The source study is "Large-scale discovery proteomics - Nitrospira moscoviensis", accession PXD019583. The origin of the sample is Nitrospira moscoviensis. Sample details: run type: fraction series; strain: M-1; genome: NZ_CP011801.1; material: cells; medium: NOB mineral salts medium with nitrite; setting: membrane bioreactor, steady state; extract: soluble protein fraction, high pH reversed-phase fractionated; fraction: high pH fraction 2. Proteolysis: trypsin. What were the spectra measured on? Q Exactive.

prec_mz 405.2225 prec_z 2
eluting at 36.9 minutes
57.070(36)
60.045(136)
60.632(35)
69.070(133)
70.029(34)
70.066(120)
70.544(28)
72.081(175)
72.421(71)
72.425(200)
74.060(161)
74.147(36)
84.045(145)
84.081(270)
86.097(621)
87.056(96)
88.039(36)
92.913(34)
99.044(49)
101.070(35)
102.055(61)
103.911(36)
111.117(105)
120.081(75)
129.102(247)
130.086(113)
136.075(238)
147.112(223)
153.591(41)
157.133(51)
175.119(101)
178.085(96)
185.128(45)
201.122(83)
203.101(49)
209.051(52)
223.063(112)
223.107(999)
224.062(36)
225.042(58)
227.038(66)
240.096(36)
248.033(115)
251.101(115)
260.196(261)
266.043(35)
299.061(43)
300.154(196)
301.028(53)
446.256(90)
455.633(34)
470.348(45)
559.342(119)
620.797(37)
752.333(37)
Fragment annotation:
m/z 60.05: a1
m/z 84.08: immonium K-NH3
m/z 86.10: immonium L/I
m/z 88.04: immonium D
m/z 129.10: y1-H2O
m/z 130.09: y1-NH3
m/z 136.08: immonium Y
m/z 147.11: y1
m/z 157.13: int LA-CO
m/z 185.13: int LA
m/z 223.11: a2
m/z 251.10: b2
m/z 260.20: y2
m/z 300.15: int LAD
m/z 446.26: y4
m/z 559.34: y5
Interpretation: SYLADLK
Assignment confidence: 95%
Monoisotopic mass: 808.4331 Da | Precursor error: -3.2 ppm | Explained intensity: 57% | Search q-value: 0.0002 | Taxon: Nitrospira moscoviensis | Precursor neutral mass: 808.430 Da